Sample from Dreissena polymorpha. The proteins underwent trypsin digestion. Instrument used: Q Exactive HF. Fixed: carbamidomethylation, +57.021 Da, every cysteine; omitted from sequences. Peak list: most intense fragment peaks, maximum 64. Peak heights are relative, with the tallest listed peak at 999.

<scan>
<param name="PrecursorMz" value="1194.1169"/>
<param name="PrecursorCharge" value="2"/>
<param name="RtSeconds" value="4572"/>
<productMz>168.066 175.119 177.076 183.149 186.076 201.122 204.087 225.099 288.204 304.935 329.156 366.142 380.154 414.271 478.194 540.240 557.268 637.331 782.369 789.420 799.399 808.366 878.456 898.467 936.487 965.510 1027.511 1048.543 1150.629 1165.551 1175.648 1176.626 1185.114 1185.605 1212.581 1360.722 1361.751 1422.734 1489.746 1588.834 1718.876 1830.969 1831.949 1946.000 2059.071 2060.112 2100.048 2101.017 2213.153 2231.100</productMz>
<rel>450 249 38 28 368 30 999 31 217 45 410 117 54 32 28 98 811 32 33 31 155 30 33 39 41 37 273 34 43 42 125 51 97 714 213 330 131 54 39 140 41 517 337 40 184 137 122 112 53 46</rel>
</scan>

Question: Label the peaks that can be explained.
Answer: 175.12 y1+, 201.12 internal LS, 288.20 y2+, 329.16 b3+, 478.19 internal QGYE, 540.24 b5-NH3+, 557.27 b5+, 637.33 y5+, 782.37 b7-NH3+, 799.40 b7+, 898.47 b8+, 965.51 y8+, 1027.51 b9+, 1175.65 y10+, 1185.11 parent-H2O++, 1185.61 parent-NH3++, 1212.58 b11+, 1360.72 y12+, 1422.73 b13+, 1489.75 y13+, 1588.83 y14+, 1830.97 y16+, 1946.00 y17+, 2059.07 y18+, 2100.05 b19+, 2231.10 y20+

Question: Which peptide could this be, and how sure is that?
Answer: RGDLDLEVEGQPLSLQGYELR (almost certain)

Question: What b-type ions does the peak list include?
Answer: b3, b5, b7, b8, b9, b11, b13 and b19.

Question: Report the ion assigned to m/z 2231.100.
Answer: The ion y20+ gives the peak at m/z 2231.100; it corresponds to the last 20 residues (GDLDLEVEGQPLSLQGYELR), charge 1+.

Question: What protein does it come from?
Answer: Sushi, von Willebrand factor type A, EGF and pentraxin domain-containing protein 1 (DPMN_082738, A0A9D3Y9T2), residues 937 to 957.